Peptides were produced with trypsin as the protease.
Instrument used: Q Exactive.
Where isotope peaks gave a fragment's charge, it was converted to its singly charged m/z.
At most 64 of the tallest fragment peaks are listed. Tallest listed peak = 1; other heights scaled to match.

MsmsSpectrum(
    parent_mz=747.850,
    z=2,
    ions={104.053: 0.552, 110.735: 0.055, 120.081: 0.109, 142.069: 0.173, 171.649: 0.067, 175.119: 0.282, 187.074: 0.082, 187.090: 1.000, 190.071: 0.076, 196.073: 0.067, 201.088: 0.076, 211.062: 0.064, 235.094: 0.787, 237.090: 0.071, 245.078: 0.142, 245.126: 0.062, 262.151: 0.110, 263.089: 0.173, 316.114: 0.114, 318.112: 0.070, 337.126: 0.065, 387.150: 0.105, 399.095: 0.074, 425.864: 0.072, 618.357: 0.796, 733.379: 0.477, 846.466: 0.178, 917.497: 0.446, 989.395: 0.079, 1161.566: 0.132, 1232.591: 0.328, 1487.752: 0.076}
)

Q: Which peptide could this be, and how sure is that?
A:
1. MMADEALDSGLVSR: secure, 99%

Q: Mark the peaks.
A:
| m/z | ion |
|---|---|
| 104.053 | immonium M |
| 175.119 | y1 |
| 201.088 | internal-EA |
| 235.094 | a2 |
| 245.078 | b2-H2O |
| 245.126 | y2-NH3 |
| 262.151 | y2 |
| 263.089 | b2 |
| 316.114 | b3-H2O |
| 318.112 | internal-MAD |
| 387.150 | internal-ADEA |
| 618.357 | y6 |
| 733.379 | y7 |
| 846.466 | y8 |
| 917.497 | y9 |
| 1161.566 | y11 |
| 1232.591 | y12 |

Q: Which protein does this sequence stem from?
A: Delta(3,5)-Delta(2,4)-dienoyl-CoA isomerase, mitochondrial (Ech1, O35459), residues 231 to 244.

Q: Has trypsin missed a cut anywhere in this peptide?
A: None were missed.

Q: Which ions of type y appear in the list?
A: y1, y2, y6, y7, y8, y9, y11 and y12.

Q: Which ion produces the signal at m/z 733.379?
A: m/z 733.379 is identified as y7, representing the last 7 residues (DSGLVSR), charge 1+.